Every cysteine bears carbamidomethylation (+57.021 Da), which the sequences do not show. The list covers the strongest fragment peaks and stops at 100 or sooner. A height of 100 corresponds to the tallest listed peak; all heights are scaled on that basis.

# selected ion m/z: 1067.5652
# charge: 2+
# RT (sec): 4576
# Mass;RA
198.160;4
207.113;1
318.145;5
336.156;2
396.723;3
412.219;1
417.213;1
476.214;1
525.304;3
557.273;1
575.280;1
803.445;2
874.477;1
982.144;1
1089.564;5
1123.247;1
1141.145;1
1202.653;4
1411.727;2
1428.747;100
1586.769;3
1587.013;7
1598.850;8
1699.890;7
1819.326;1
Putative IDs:
- AYTVTGIPEINTAWLSEIR (90%)
Formula: C97H152N24O30
Calculated mass: 2133.1106 Da
Mass error: +2.4 ppm
Share of listed intensity explained: 83%
Source protein: Chitinase domain-containing protein 1 (A0A3Q0KPD1)
Location: 113-131
Protein's organism: Schistosoma mansoni
Observed mass: 2133.116 Da
Stretches of unproven order: A1-T3, G6-I7, P8-E9, N11-T12, A13-R19
Identified fragments: 874.477 y7 | 1089.564 y9 | 1202.653 y10 | 1428.747 y12 | 1598.850 y14 | 1699.890 y15 | 336.156 b3 | 1411.727 y12-NH3 | 318.145 b3-H2O | 417.213 b4-H2O | 575.280 b6-H2O | 207.113 a2

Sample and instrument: Sample source (organism): Schistosoma mansoni. Sample conditions: material: esophageal fragment; time: adult, 45 days after mouse infection. Protein cleavage by trypsin.